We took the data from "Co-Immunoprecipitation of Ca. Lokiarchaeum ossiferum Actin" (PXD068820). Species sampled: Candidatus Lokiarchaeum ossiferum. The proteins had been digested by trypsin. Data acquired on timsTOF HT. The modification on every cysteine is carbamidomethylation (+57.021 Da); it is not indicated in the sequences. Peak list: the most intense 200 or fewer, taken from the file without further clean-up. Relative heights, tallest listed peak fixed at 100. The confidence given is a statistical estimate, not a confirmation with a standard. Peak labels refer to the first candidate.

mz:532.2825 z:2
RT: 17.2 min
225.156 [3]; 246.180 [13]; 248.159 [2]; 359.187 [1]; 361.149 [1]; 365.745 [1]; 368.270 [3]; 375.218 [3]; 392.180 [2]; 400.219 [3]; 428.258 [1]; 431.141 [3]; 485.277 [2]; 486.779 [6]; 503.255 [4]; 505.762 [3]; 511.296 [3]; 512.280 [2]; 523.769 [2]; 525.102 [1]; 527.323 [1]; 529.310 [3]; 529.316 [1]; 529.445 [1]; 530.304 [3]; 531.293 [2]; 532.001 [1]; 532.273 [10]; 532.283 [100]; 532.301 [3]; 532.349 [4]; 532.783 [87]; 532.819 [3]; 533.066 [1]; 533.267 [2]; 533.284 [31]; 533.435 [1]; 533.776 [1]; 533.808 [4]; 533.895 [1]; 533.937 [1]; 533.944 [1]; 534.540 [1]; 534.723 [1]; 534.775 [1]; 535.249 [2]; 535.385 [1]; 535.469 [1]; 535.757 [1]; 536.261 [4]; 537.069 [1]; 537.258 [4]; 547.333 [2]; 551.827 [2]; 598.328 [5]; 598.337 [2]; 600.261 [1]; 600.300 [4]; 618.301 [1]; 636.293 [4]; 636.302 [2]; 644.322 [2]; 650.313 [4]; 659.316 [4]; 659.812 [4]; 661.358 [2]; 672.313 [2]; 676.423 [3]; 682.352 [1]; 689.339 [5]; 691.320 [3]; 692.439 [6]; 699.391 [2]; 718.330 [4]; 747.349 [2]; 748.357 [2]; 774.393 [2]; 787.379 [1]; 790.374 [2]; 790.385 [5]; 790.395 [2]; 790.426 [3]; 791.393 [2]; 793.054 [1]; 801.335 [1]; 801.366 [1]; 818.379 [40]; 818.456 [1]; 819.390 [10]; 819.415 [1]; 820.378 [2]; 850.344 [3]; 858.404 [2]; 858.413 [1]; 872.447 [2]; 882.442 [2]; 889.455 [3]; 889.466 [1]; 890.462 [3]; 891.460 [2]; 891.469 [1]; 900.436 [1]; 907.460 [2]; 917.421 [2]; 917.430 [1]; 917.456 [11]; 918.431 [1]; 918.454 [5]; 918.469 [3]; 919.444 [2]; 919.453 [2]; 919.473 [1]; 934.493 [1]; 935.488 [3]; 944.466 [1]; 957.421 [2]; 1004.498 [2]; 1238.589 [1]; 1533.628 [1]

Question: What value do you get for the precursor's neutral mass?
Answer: 1062.550 Da, from (m/z − 1.00728) × 2.

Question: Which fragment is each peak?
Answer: 246.180 y2 +VK, 375.218 y3 +E, 535.249 y4 +C, 636.302 y5 +T, 907.460 y8 +GIT, 428.258 b4, 529.310 b5 +T, 689.339 b6 +C, 818.379 b7 +E, 917.456 b8 +V, 618.301 y5-H2O, 889.455 y8-H2O, 511.296 b5-H2O, 512.280 b5-NH3, 672.313 b6-NH3, 801.366 b7-NH3, 900.436 b8-NH3, 790.385 a7, 523.769 prec-NH3++, 532.283 prec++, 532.783 prec++ iso1, 791.393 a7 iso1, 819.390 b7 iso1, 918.454 b8 iso1, 919.453 b8 iso2

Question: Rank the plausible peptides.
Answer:
1. RGITTCEVK 0.99

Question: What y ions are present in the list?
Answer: y2, y3, y4, y5 and y8.